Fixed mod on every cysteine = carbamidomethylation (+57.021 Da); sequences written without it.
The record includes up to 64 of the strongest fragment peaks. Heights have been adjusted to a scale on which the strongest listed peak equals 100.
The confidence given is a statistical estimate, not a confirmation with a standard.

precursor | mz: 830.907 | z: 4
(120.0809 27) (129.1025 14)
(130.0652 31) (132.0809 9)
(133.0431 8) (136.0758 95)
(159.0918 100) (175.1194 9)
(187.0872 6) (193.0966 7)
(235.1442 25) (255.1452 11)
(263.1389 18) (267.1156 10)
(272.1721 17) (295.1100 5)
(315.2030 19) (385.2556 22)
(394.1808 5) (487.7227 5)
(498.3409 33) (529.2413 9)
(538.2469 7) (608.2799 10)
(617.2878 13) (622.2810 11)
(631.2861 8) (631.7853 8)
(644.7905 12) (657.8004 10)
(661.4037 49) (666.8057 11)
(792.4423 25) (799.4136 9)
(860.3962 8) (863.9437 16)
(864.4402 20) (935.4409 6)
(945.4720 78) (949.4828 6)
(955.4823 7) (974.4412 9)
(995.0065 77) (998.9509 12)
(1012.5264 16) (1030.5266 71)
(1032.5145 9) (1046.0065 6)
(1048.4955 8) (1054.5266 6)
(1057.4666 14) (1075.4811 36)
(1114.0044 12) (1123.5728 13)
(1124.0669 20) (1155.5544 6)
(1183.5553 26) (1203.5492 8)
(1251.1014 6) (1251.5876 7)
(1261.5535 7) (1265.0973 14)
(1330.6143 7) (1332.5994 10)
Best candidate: CN[+0.9840]SIRVEGGTWAVYERPNFAGYMYILPR
Assignment confidence: strong
Lower-ranked matches: none
Mods: deamidation on N2
Chemical formula: C150H222N40O42S2
Monoisotopic mass: 3319.5907 Da
Backbone bonds with an ion: 16 of 27
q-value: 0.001
Source protein: Gamma-crystallin S (CRYGS, P06504)
Residues: 37-64
Residues the ladder does not order: C1-E7, R16-A20
Matched peaks: {"159.0918": "Imm-W", "136.0758": "Imm-Y", "945.4720": "y15^2", "995.0065": "y16^2", "1030.5266": "y17^2", "661.4037": "y5", "1075.4811": "b10", "498.3409": "y4", "120.0809": "Imm-F", "1183.5553": "b21^2", "792.4423": "y6", "235.1442": "internal VY-CO", "385.2556": "y3", "864.4402": "y14^2 M+1", "1124.0669": "y18^2 M+1", "263.1389": "internal VY", "272.1721": "y2", "1012.5264": "y8", "863.9437": "y14^2", "1057.4666": "b10-H2O", "1265.0973": "b22^2", "1123.5728": "y18^2", "255.1452": "y2-NH3", "622.2810": "b11-H2O^2", "666.8057": "b12^2", "657.8004": "b12-H2O^2", "267.1156": "internal YM-CO", "1332.5994": "b12", "799.4136": "y13^2", "175.1194": "y1", "529.2413": "b10-H2O^2", "974.4412": "b9", "631.7853": "b11^2 M+1", "133.0431": "a1", "631.2861": "b11^2", "860.3962": "b7", "1261.5535": "b11", "1330.6143": "b23^2", "538.2469": "b10^2", "295.1100": "internal YM", "487.7227": "b9^2"}

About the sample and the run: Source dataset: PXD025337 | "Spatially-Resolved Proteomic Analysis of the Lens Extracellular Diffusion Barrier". Sample origin: Bos taurus. Experimental condition: material: lens cortex (laser capture microdissected). Proteins were proteolysed with trypsin. Spectra from Q Exactive Plus, fragmentation method HCD.